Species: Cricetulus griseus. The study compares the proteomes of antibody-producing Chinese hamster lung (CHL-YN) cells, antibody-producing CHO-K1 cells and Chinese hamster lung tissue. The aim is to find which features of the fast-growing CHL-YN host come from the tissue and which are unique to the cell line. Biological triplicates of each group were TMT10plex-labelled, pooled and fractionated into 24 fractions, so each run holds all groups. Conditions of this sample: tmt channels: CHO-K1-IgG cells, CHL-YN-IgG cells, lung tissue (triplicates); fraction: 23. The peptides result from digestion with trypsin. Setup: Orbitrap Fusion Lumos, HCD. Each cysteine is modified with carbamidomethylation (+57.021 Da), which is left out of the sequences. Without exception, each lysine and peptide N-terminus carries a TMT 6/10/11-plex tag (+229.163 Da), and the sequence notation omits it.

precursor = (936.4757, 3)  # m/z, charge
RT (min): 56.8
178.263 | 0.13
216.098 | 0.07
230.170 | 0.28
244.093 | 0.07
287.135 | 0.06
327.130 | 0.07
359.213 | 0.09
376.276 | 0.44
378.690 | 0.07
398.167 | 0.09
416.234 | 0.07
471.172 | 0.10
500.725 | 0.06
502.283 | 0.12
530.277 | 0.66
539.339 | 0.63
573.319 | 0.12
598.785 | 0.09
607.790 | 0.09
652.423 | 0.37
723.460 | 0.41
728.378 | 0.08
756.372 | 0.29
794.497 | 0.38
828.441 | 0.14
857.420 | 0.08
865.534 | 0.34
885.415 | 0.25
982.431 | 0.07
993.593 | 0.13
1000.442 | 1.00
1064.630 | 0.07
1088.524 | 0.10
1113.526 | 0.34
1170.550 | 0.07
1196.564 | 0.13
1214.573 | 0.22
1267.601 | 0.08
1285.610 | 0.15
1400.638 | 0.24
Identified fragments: y1 +K 376.276 | y2 +Y 539.339 | y3 +L 652.423 | y4 +A 723.460 | y5 +A 794.497 | y6 +A 865.534 | y7 +Q 993.593 | y8 +A 1064.630 | b1 +E 359.213 | b2 +G 416.234 | b3 +N 530.277 | b5 +PE 756.372 | b6 +E 885.415 | b7 +D 1000.442 | b8 +L 1113.526 | b9 +T 1214.573 | b10 +A 1285.610 | b11 +D 1400.638 | b7-H2O 982.431 | b9-H2O 1196.564 | b10-H2O 1267.601 | a3 502.283 | a5 728.378 | a6 857.420 | int(TN) 216.098 | int(DQ) 244.093 | int(TNA) 287.135 | int(GNPE) 398.167 | int(PEED) 471.172 | cleaved tag 230.170
Assignment: EGNPEEDLTADQTNAQAAALYK [near certain]
Formula: C114[13C]8H193N29[15N]2O44
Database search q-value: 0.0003
Measured neutral mass: 2806.405 Da